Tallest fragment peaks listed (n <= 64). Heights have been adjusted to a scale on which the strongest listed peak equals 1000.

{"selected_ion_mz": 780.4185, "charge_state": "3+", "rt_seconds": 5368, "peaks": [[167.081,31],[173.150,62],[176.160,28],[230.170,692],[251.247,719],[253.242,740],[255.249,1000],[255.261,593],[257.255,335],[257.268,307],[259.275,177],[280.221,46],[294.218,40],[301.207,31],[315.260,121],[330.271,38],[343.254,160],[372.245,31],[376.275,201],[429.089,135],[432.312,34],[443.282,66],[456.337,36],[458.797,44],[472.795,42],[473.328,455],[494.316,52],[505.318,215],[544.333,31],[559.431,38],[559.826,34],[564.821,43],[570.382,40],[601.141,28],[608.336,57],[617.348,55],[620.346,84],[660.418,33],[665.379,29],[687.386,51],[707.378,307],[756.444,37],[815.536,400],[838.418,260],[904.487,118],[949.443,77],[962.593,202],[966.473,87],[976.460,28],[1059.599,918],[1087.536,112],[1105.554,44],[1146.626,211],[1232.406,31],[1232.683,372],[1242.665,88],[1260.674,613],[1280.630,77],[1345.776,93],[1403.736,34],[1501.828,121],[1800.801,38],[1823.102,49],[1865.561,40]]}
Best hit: [TMT6plex]-K[TMT6plex]LDEN[Deamidated]SNIQMSDEK[TMT6plex]
Probability correct: 99%
Elemental formula: C90[13C]12H170N21[15N]3O35S
Theoretical neutral mass: 2338.2295 Da
Bonds covered: 12 of 13
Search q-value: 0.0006
Protein match: Cytochrome P450 1A (A0A3Q2CQH2)
Protein positions: 298-311
Organism: Cyprinodon variegatus
Observed mass: 2338.234 Da
Order taken from the database: L2-D3
Assignments: intact tag (230.170), b1^2+ (294.218), y1 (376.275), b4^2+ (472.795), y2 (505.318), a1 (559.431), b6-H2O^2+ (564.821), y3 (620.346), b8^2+ (687.386), y4 (707.378), b3 (815.536), y5 (838.418), y6-NH3 (949.443), y6 (966.473), b5 (1059.599), b6 (1146.626), a7 (1232.683), b7-H2O (1242.665), b7 (1260.674), y9 (1280.630), b9 (1501.828)

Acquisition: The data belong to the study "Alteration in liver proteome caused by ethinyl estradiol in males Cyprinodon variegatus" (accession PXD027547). Species of origin: Cyprinodon variegatus. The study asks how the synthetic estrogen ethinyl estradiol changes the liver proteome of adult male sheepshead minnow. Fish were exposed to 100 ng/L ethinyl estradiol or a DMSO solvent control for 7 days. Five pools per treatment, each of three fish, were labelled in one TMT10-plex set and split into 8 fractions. Sample conditions: run type: fraction series; material: liver; sex: male; TMT mix: 5 ethinyl estradiol 100 ng/L pools and 5 solvent control (DMSO) pools; time: 7 days exposure. The proteins were cleaved with trypsin. Measured on LTQ Orbitrap Elite.